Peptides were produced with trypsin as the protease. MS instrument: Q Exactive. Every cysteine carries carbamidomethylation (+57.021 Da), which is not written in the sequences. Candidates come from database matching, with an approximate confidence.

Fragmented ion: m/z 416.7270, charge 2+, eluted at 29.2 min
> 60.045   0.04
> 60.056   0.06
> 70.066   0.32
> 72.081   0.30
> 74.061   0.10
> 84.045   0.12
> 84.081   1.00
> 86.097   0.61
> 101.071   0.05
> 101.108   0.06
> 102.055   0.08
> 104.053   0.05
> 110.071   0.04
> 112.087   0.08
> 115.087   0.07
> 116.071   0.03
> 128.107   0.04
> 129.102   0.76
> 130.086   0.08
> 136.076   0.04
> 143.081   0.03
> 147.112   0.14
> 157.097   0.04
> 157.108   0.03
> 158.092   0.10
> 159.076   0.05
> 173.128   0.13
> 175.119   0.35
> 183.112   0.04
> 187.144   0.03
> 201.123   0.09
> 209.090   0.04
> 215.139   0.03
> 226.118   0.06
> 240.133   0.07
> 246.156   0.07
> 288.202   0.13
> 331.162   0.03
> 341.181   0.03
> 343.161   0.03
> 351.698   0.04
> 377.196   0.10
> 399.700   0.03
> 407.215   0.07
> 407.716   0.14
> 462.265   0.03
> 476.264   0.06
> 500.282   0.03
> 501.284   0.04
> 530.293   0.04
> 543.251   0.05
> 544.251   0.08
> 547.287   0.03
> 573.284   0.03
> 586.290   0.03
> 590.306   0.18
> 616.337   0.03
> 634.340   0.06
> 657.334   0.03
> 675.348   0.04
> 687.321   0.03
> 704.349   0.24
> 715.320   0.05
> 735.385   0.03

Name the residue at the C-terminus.
Residue: arginine (R).

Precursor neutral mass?
Multiplying (m/z − 1.00728) by 2 gives a neutral mass of 831.439 Da.

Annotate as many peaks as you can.
175.119 -> y1 | 246.156 -> y2 | 377.196 -> y3 | 476.264 -> y4 | 590.306 -> y5 | 704.349 -> y6 | 157.108 -> y1-H2O | 158.092 -> y1-NH3 | 573.284 -> y5-NH3 | 687.321 -> y6-NH3 | 226.118 -> b2-NH3 | 101.108 -> a1 | 407.716 -> prec-H2O^2 | 72.081 -> imm(V) | 84.081 -> imm(K-NH3) | 104.053 -> imm(M) | 112.087 -> imm(R-NH3)

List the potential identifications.
1. KNNVMAR [firm]

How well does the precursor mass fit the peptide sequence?
m/z (calc) = 416.7265; error = +1.1 ppm.

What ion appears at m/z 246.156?
Assignment for m/z 246.156: y2, i.e. the last 2 residues (AR), charge 1+.